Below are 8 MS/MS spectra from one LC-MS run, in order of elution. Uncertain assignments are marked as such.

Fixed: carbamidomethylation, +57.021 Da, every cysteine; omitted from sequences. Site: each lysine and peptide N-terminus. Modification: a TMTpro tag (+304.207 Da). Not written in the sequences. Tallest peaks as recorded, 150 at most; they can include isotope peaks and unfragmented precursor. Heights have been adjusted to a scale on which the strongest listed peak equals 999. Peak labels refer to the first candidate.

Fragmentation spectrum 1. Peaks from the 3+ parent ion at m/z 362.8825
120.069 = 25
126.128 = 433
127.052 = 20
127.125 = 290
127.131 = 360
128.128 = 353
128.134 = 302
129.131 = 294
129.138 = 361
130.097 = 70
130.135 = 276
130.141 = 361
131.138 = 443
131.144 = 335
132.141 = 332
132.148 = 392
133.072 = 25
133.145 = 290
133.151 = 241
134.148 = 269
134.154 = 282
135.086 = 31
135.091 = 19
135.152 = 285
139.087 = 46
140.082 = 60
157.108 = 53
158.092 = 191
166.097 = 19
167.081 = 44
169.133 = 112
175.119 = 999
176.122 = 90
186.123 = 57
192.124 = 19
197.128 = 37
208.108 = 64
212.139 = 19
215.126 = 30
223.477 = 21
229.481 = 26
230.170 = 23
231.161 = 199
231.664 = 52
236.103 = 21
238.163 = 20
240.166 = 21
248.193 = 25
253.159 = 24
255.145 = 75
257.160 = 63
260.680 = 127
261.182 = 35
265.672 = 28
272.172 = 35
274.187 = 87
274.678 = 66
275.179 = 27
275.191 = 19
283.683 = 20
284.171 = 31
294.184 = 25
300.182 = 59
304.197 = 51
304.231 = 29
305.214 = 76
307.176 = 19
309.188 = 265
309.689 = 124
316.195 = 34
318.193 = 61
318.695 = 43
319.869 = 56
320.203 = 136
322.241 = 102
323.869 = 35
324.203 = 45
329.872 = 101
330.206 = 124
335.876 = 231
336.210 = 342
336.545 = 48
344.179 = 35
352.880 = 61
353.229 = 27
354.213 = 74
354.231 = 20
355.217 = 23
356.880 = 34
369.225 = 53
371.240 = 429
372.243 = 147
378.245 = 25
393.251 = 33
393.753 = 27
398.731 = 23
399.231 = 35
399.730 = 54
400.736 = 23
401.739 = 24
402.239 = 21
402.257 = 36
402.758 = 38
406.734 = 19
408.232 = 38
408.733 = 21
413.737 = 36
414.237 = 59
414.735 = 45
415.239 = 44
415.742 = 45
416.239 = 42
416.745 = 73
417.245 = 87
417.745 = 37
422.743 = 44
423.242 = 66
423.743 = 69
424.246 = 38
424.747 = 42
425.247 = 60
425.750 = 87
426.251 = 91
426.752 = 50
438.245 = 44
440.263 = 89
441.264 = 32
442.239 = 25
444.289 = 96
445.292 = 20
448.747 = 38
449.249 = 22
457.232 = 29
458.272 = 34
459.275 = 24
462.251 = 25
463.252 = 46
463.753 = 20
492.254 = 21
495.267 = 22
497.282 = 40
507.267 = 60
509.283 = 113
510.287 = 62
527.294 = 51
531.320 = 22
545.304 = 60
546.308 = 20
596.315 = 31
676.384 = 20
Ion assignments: 175.119 [y1] | 272.172 [y2] | 369.225 [y3] | 231.161 [b1++] | 157.108 [y1-H2O] | 158.092 [y1-NH3] | 255.145 [y2-NH3] | 408.232 [y4-H2O] | 399.231 [b5-H2O++] | 356.880 [prec-H2O+++] | 305.214 [intact tag] | 126.128 [reporter] | 127.125 [reporter] | 127.131 [reporter] | 128.128 [reporter] | 128.134 [reporter] | 129.131 [reporter] | 129.138 [reporter] | 130.135 [reporter] | 130.141 [reporter] | 131.138 [reporter] | 131.144 [reporter] | 132.141 [reporter] | 132.148 [reporter] | 133.145 [reporter] | 133.151 [reporter] | 134.148 [reporter] | 134.154 [reporter] | 135.152 [reporter] | 176.122 [y1 isotope] | 231.664 [b1++ isotope]
Assignment: RAEGPPR
Conf.: 0.70

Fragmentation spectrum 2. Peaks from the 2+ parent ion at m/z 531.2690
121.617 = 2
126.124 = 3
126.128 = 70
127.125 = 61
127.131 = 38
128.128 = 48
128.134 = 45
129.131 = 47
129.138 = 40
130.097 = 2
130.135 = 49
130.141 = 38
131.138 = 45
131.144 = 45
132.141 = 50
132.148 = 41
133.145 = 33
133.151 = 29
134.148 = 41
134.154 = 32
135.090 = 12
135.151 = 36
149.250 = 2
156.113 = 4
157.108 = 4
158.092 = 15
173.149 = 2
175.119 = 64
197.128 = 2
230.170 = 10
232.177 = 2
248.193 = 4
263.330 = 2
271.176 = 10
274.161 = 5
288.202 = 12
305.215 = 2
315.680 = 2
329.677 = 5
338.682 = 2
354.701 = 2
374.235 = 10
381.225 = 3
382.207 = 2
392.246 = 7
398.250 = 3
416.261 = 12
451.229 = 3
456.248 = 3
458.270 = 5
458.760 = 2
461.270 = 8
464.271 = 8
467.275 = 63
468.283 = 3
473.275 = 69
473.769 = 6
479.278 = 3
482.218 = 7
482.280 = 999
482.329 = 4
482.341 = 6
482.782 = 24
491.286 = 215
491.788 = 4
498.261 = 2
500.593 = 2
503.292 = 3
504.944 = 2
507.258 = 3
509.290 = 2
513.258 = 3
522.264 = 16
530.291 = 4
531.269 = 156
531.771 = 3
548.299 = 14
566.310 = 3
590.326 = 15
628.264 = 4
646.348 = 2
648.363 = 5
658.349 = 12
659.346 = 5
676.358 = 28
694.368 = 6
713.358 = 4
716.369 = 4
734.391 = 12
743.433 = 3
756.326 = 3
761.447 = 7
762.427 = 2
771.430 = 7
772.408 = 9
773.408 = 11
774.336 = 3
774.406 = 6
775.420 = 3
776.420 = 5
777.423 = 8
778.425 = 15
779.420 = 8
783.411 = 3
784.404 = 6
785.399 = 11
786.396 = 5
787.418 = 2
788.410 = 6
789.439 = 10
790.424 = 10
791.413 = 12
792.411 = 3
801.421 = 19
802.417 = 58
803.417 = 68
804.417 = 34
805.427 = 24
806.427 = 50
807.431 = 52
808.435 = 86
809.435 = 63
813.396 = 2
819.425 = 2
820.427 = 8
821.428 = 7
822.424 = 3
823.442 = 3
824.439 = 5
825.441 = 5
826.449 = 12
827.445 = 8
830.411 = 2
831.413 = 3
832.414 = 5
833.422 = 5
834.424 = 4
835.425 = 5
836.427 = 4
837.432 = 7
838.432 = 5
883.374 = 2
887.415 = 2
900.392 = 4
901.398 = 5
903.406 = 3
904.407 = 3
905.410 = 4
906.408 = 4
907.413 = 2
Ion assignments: 175.119 [y1] | 288.202 [y2] | 416.261 [y4] | 503.292 [y5] | 590.326 [y6] | 774.336 [b5] | 887.415 [b6] | 157.108 [y1-H2O] | 158.092 [y1-NH3] | 271.176 [y2-NH3] | 398.250 [y4-H2O] | 461.270 [b2-H3PO4] | 548.299 [b3-H3PO4] | 628.264 [b3-H2O] | 676.358 [b5-H3PO4] | 756.326 [b5-H2O] | 789.439 [b6-H3PO4] | 482.280 [prec-H3PO4++] | 522.264 [prec-H2O++] | 531.269 [prec++] | 305.215 [intact tag] | 126.124 [reporter] | 126.128 [reporter] | 127.125 [reporter] | 127.131 [reporter] | 128.128 [reporter] | 128.134 [reporter] | 129.131 [reporter] | 129.138 [reporter] | 130.135 [reporter] | 130.141 [reporter] | 131.138 [reporter] | 131.144 [reporter] | 132.141 [reporter] | 132.148 [reporter] | 133.145 [reporter] | 133.151 [reporter] | 134.148 [reporter] | 134.154 [reporter] | 135.151 [reporter] | 482.782 [prec-H3PO4++ isotope] | 531.771 [prec++ isotope]
Assignment: S(+79.97)SSGALR
Conf.: 0.80

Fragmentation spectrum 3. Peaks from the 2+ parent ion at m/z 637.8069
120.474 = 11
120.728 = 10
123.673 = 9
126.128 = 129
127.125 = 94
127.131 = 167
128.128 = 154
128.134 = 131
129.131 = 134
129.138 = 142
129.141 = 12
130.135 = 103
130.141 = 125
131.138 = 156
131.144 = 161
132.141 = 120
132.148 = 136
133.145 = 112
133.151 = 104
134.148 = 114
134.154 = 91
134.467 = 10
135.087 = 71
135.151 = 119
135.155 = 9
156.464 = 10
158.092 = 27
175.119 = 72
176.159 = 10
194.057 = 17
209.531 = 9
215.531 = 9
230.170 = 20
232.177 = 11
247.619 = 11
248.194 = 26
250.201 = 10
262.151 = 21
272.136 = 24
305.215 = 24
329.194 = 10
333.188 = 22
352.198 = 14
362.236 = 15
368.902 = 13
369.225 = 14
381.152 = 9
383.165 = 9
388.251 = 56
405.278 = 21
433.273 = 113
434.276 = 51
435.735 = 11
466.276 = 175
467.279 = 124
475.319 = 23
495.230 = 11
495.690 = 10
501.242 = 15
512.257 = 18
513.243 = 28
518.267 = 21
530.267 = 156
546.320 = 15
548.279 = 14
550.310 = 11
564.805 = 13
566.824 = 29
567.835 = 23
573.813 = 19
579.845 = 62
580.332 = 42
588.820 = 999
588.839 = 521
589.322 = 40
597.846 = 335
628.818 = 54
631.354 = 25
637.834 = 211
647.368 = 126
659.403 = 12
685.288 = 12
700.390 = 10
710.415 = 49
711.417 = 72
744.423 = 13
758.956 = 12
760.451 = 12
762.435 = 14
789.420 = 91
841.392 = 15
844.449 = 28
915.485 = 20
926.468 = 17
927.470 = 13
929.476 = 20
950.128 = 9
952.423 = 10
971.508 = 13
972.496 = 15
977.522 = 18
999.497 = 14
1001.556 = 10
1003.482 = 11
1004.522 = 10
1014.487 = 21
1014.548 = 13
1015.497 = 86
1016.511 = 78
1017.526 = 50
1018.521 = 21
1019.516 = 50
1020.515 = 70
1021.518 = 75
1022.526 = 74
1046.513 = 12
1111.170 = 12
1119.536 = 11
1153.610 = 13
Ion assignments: 175.119 [y1] | 262.151 [y2] | 333.188 [y3] | 362.236 [b1] | 475.319 [b2] | 647.368 [b4] | 158.092 [y1-NH3] | 530.267 [y5-H3PO4] | 844.449 [b6-H3PO4] | 915.485 [b7-H3PO4] | 588.820 [prec-H3PO4++] | 305.215 [intact tag] | 126.128 [reporter] | 127.125 [reporter] | 127.131 [reporter] | 128.128 [reporter] | 128.134 [reporter] | 129.131 [reporter] | 129.138 [reporter] | 129.141 [reporter] | 130.135 [reporter] | 130.141 [reporter] | 131.138 [reporter] | 131.144 [reporter] | 132.141 [reporter] | 132.148 [reporter] | 133.145 [reporter] | 133.151 [reporter] | 134.148 [reporter] | 134.154 [reporter] | 135.151 [reporter] | 135.155 [reporter] | 589.322 [prec-H3PO4++ isotope]
Assignment: GLGDQS(+79.97)ASR
Conf.: 0.80

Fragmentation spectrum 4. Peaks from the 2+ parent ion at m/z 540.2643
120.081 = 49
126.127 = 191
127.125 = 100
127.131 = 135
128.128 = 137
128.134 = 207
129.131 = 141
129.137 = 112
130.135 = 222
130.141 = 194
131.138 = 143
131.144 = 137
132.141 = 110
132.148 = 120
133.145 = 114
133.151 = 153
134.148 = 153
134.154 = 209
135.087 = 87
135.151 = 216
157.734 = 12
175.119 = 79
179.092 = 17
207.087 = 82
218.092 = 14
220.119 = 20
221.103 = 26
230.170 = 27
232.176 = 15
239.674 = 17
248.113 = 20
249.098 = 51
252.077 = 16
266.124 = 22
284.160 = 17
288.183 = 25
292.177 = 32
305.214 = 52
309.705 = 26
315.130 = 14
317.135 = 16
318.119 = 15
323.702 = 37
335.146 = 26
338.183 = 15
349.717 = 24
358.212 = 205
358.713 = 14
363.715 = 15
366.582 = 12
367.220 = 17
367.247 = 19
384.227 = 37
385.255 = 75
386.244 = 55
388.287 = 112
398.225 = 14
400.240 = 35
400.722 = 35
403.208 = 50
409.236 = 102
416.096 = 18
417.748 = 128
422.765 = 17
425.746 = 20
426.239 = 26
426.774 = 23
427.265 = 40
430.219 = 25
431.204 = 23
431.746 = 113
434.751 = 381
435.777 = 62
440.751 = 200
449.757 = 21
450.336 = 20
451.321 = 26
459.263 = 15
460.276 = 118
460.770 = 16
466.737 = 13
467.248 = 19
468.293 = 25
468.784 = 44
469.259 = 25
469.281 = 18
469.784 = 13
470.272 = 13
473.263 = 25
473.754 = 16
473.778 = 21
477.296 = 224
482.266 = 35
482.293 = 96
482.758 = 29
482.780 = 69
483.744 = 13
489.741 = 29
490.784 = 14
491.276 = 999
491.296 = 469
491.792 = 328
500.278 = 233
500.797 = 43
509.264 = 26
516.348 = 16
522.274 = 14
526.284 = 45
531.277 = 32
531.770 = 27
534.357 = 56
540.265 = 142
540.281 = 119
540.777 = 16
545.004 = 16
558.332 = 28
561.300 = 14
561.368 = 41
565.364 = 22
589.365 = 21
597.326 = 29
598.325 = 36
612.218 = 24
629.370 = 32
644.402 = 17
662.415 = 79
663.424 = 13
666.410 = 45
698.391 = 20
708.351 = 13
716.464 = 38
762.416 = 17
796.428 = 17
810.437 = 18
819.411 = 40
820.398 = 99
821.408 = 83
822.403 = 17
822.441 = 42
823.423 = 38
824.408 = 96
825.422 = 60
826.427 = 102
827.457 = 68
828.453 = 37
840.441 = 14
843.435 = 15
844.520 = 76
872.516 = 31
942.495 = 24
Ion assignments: no assignments
Assignment: unassigned

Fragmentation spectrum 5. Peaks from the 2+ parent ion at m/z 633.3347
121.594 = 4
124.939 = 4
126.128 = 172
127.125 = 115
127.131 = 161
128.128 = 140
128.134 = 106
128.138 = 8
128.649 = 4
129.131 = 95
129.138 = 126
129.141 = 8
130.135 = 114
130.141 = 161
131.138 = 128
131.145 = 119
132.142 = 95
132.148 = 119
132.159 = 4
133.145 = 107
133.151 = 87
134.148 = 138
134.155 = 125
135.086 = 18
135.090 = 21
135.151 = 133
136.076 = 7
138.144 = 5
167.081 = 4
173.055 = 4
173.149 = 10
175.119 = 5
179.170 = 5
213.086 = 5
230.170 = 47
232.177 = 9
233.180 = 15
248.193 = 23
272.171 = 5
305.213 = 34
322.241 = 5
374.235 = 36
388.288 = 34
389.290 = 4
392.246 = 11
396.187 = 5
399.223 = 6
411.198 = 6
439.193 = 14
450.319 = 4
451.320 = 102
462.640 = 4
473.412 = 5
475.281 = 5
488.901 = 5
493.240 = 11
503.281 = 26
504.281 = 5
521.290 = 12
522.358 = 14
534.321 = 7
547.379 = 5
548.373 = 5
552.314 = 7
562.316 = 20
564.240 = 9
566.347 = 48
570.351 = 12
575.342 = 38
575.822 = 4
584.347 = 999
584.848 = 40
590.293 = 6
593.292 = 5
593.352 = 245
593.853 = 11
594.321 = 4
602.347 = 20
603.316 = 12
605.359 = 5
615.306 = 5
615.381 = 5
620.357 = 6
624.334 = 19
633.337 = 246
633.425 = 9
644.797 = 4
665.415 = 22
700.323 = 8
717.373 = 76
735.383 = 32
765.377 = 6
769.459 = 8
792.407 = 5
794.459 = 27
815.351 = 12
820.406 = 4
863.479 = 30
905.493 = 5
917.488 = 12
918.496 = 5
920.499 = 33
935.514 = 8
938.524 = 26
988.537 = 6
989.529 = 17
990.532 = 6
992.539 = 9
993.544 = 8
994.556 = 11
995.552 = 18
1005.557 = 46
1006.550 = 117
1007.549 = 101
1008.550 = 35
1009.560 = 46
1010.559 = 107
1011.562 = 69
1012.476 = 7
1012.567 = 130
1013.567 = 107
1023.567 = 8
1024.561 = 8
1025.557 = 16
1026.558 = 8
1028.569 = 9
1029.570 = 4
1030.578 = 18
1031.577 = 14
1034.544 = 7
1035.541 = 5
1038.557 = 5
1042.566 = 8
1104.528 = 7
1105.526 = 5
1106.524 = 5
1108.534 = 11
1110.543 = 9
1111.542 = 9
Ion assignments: no assignments
Assignment: not identified

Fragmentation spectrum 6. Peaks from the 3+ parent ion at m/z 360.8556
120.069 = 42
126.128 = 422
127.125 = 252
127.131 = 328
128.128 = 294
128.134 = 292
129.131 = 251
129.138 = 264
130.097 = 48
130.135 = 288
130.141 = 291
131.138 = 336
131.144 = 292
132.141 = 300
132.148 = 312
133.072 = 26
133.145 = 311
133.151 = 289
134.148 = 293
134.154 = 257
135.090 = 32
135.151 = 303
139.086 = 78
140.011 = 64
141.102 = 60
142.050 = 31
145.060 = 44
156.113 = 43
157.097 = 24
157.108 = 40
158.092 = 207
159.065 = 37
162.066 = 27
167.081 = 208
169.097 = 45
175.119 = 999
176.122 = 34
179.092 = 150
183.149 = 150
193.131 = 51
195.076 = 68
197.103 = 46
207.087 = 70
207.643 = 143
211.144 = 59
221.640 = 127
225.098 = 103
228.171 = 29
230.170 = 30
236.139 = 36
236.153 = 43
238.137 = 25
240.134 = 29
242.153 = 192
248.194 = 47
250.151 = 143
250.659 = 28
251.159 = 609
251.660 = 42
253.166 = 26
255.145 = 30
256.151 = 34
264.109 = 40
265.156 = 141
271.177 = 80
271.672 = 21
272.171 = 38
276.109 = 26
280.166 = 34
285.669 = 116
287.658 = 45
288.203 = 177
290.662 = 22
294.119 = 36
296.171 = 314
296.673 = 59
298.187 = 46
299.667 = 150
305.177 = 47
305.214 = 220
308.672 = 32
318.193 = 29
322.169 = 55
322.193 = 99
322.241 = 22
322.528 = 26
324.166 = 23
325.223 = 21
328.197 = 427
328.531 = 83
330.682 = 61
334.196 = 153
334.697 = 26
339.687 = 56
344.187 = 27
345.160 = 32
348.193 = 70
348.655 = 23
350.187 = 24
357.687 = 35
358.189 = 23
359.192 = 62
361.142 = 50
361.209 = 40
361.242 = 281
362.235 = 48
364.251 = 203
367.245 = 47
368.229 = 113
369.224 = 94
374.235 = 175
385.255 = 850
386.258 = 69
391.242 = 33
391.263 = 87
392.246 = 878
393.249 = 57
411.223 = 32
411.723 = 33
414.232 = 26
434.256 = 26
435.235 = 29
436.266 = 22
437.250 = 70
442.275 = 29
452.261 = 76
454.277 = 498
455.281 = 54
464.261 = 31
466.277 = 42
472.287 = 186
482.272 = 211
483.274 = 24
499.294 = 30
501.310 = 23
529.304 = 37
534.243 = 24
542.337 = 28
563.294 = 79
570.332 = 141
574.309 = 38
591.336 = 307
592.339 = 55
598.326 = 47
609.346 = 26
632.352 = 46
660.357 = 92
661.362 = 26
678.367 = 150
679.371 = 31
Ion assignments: no assignments
Assignment: no confident match

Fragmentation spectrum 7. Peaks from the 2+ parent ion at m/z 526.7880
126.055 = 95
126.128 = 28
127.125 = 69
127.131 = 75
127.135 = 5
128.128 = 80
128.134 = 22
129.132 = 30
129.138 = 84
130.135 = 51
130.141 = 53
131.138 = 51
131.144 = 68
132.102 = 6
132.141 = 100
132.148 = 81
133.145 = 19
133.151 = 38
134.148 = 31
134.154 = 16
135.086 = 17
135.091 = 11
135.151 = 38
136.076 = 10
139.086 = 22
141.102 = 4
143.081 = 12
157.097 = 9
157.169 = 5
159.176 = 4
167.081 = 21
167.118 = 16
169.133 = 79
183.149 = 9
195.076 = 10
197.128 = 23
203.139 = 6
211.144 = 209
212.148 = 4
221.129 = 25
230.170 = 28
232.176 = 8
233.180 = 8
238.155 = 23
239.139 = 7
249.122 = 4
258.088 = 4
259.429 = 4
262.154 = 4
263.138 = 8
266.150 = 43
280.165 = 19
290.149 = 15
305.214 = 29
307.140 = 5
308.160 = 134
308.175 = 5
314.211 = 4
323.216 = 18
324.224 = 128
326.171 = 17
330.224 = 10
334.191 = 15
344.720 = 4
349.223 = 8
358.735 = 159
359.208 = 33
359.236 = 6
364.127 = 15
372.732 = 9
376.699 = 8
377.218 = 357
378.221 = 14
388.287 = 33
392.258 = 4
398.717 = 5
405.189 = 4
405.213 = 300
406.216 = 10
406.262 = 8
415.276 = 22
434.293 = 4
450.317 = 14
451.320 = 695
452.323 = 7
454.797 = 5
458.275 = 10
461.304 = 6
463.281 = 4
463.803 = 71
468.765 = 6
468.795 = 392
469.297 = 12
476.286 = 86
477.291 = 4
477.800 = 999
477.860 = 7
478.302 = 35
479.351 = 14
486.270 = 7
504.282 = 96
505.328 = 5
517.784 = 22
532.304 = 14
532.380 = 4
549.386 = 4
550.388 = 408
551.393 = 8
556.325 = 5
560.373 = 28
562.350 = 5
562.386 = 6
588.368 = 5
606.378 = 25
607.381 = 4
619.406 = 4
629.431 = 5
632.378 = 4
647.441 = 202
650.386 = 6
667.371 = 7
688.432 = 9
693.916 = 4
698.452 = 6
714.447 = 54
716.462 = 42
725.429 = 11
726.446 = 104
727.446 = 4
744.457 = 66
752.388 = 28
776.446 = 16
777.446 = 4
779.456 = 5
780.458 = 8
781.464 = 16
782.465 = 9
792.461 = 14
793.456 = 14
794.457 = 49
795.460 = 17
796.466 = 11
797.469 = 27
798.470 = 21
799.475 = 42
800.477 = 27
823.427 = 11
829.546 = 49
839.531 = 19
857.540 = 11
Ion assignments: no assignments
Assignment: no reliable match

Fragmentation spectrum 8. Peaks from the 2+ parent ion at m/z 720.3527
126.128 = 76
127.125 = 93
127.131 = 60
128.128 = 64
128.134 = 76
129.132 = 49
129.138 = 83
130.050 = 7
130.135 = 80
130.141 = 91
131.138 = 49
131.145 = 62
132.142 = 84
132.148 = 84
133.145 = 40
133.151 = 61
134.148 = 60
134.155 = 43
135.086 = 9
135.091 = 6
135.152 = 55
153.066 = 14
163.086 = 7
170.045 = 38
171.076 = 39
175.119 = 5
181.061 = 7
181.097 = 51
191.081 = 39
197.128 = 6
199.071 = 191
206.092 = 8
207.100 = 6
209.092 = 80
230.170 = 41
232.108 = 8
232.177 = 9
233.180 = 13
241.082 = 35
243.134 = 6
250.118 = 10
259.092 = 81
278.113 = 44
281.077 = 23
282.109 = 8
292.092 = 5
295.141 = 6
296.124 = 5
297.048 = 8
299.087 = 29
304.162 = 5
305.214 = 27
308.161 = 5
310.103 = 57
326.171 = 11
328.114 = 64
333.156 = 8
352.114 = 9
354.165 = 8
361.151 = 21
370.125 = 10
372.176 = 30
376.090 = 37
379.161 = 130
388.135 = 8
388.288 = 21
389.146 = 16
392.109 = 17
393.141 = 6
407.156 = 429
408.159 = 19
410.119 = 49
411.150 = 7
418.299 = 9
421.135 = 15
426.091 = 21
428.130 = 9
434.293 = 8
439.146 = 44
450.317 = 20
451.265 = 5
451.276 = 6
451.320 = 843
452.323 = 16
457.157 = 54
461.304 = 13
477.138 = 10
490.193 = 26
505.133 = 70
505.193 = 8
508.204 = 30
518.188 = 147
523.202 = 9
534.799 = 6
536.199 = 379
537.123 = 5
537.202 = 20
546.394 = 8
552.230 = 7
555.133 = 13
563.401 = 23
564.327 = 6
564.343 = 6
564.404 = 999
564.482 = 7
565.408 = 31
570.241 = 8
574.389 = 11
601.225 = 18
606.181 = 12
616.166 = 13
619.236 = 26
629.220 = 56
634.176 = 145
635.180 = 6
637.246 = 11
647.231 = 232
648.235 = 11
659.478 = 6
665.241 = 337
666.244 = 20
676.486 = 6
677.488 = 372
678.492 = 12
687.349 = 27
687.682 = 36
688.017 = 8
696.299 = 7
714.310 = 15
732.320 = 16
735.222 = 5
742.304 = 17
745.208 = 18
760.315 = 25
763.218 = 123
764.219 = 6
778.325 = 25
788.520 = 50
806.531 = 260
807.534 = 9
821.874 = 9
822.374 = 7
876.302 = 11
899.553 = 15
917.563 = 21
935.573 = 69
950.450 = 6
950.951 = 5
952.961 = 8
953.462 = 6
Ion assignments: no assignments
Assignment: unassigned

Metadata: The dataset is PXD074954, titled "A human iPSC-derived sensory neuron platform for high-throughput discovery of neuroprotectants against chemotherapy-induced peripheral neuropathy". The biological material was derived from Homo sapiens. The study builds a human iPSC-derived sensory neuron model of paclitaxel-induced axon degeneration and screens kinase inhibitors for neuroprotection, identifying STE20 kinases (MAP4K4, MINK1, TNIK) as targets. This dataset holds the 24 high-pH reversed-phase fractions of one TMTpro 18plex phosphoproteome multiplex, in which the compared conditions are mixed within each run. Digest: trypsin. Acquired on Orbitrap Ascend with HCD.